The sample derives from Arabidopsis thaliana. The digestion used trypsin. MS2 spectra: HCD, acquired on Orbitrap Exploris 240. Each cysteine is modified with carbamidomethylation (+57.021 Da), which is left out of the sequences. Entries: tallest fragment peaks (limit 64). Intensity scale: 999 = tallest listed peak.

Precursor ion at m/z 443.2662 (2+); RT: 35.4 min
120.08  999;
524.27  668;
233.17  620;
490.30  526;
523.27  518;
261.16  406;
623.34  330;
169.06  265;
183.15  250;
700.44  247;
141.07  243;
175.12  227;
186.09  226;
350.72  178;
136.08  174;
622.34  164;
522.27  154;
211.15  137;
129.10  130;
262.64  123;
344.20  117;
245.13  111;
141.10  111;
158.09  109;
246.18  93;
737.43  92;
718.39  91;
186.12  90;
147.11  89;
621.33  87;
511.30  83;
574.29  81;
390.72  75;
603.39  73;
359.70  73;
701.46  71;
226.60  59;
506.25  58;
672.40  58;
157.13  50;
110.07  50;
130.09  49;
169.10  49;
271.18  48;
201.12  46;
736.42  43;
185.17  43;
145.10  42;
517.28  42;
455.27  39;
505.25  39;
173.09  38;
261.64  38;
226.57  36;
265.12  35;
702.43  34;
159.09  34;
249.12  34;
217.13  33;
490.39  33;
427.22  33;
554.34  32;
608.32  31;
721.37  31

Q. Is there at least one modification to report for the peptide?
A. No, none to report.

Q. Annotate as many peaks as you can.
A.
- 147.11: y1
- 246.18: y2
- 490.30: y4
- 603.39: y5
- 700.44: y6
- 350.72: y6^2
- 186.09: b2
- 129.10: y1-H2O
- 130.09: y1-NH3
- 169.06: b2-NH3
- 622.34: b6-H2O
- 158.09: a2
- 344.20: internal PFV
- 455.27: internal PLPF
- 120.08: imm(F)

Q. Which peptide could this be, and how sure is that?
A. ANPLPFVK
Est. probability: 98%

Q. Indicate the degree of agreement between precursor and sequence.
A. The calculated m/z equals 443.2633; accordingly, the error equals +6.6 ppm.

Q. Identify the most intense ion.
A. The ion imm(F) gives the peak at m/z 120.08; it corresponds to the immonium ion of phenylalanine.

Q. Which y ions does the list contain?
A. y1, y2, y4, y5 and y6.